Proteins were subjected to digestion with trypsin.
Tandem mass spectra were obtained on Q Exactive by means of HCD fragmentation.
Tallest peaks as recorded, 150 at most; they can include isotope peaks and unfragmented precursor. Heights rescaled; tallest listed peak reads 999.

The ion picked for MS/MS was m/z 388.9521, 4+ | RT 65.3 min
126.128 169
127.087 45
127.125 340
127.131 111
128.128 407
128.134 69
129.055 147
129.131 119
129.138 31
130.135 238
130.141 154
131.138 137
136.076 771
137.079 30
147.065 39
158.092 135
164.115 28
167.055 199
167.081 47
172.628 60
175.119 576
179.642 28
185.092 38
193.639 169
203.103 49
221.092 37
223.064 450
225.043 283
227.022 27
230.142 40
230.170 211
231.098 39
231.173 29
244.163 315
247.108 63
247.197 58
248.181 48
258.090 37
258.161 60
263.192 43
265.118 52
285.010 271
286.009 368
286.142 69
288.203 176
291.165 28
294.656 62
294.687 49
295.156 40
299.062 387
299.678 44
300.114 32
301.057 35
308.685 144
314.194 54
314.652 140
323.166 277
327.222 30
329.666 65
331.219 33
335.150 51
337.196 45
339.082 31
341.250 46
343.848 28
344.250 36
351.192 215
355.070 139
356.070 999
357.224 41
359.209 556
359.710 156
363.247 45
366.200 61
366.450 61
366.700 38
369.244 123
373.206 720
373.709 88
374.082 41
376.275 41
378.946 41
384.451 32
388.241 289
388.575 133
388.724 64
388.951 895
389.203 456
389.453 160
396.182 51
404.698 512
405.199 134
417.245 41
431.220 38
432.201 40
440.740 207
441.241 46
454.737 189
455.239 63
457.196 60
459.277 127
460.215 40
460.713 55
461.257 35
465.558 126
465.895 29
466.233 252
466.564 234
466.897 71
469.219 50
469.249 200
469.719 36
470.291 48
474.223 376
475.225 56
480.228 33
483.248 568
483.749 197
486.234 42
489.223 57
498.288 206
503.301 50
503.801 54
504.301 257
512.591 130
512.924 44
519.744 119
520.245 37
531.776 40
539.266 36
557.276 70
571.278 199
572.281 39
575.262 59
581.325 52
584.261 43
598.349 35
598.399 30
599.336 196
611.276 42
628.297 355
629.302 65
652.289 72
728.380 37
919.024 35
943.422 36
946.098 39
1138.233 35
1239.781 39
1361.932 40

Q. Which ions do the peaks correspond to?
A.
mz,ion
126.128,reporter ion
127.125,reporter ion
127.131,reporter ion
128.128,reporter ion
128.134,reporter ion
129.131,reporter ion
129.138,reporter ion
130.135,reporter ion
130.141,reporter ion
131.138,reporter ion
136.076,imm(Y)
137.079,imm(Y) isotope
158.092,y1-NH3
175.119,y1
193.639,b1++
203.103,internal ET-CO
221.092,internal YG
230.170,cleaved tag
231.098,internal ET
231.173,cleaved tag isotope
258.090,internal PC(cam)
258.161,b2++
286.142,y4-NH3++
294.656,y4++
295.156,y4++ isotope
299.678,b3-H2O++
308.685,b3++
314.194,y2-NH3
314.652,y5-NH3++
323.166,y5++
331.219,y2
373.206,b4++
373.709,b4++ isotope
384.451,precursor-H2O++++
388.951,precursor++++
389.203,precursor++++ isotope
389.453,precursor++++ 2nd isotope
396.182,y6-NH3++
404.698,y6++
405.199,y6++ isotope
454.737,b5++
455.239,b5++ isotope
460.215,y7-H2O++
469.219,y7++
469.719,y7++ isotope
474.223,y3-NH3
475.225,y3-NH3 isotope
483.248,b6++
483.749,b6++ isotope
498.288,b2-NH3
519.744,y8++
520.245,y8++ isotope
531.776,b7++
571.278,y4-NH3
572.281,y4-NH3 isotope
575.262,y9-H2O++
584.261,y9++
598.349,b3-H2O
599.336,b3-NH3
628.297,y5-NH3
629.302,y5-NH3 isotope
728.380,b4-NH3

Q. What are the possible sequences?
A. (tmt)-RETEYGPC(cam)RR
Probability correct: 99%